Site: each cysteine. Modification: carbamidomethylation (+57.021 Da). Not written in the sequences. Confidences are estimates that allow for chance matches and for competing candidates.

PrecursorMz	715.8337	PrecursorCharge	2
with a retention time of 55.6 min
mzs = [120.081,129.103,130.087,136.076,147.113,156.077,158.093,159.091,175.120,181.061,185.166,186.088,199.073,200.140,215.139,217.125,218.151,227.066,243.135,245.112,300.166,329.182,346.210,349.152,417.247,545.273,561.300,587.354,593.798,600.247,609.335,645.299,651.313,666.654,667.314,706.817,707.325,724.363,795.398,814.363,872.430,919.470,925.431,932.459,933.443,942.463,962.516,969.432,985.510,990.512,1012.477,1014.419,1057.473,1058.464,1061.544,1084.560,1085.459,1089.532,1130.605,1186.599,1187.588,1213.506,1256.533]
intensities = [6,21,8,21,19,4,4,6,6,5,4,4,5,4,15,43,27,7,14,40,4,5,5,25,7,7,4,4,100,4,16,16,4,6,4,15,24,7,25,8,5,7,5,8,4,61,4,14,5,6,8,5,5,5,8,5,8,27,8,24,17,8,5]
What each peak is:
y1	147.113
y2	218.151
y3	346.210
y4	417.247
y6	587.354
y7	724.363
y8	795.398
y9	942.463
y10	1089.532
y10(2+)	545.273
y11	1186.599
y11(2+)	593.798
y12(2+)	651.313
b9	1014.419
b10	1085.459
b11	1213.506
y1-H2O	129.103
y1-NH3	130.087
y2-H2O	200.140
y3-NH3	329.182
b2-H2O	227.066
prec-NH3(2+)	707.325
int PFFAD[Cation:Na]	600.247
immonium F	120.081
Shortlist: {"EDPFFADAVAQAK with a sodium ion in place of a proton (+21.982 Da); the site is not settled": 0.90}
Taxon: Brucella abortus
Measured neutral mass: 1429.653 Da

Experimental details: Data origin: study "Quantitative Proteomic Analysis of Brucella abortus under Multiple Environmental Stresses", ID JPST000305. This sample is of Brucella abortus origin. The sample: strain: 104-M; material: cells. The digest was prepared with trypsin. Analysis was carried out on Q Exactive.